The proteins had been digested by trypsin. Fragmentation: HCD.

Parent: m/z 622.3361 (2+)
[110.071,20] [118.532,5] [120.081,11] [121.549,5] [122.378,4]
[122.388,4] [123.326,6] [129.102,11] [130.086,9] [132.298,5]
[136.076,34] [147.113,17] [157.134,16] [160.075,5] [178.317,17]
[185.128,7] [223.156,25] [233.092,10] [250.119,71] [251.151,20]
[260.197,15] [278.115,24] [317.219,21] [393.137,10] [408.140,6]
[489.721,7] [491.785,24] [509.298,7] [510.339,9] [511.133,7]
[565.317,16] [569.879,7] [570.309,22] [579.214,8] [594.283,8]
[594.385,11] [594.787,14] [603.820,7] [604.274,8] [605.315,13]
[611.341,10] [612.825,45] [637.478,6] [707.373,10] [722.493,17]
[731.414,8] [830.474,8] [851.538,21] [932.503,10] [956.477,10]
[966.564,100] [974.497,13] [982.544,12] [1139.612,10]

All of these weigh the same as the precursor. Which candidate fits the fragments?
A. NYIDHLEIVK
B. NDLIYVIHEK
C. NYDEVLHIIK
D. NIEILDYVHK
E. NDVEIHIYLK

NYDEVLHIIK, listed as C.

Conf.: 99%
Annotated peaks: Imm-H 110.071, y1-H2O 129.102, y1-NH3 130.086, Imm-Y 136.076, y1 147.113, internal LH-CO 223.156, a2 250.119, internal LH 251.151, y2 260.197, b2 278.115, b3 393.137, internal YDE 408.140, y4 510.339, y9++ 565.317, y6 722.493, y7 851.538, y8 966.564